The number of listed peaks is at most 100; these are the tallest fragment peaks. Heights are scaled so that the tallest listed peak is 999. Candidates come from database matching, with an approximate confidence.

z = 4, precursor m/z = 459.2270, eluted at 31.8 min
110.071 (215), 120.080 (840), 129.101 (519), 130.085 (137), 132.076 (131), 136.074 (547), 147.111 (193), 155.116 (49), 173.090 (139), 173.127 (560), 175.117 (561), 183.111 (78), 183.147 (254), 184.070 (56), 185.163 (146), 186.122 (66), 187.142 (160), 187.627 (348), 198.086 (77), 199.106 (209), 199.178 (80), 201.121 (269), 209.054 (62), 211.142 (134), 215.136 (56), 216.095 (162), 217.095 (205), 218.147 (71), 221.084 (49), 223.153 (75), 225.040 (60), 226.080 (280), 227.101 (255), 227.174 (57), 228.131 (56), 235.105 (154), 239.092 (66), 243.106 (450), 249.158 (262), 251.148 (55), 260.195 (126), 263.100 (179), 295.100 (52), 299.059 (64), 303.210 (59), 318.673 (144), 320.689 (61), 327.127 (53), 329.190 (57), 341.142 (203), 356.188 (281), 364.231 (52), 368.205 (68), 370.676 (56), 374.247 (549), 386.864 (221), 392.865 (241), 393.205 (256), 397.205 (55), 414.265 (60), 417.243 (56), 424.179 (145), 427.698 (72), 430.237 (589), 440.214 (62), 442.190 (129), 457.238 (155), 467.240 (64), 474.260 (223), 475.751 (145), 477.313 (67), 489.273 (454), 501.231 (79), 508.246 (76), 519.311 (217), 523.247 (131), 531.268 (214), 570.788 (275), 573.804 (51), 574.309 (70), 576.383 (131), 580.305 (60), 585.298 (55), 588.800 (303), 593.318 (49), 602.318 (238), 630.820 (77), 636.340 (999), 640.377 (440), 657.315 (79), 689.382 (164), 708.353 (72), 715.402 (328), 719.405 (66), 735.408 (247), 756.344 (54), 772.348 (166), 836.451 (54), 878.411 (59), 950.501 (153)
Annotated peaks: nothing assigned
Peptide call: unassigned
Precursor neutral mass: 1832.879 Da

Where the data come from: In terms of species, the sample is from Homo sapiens. Protease for the digest: trypsin. These are HCD spectra.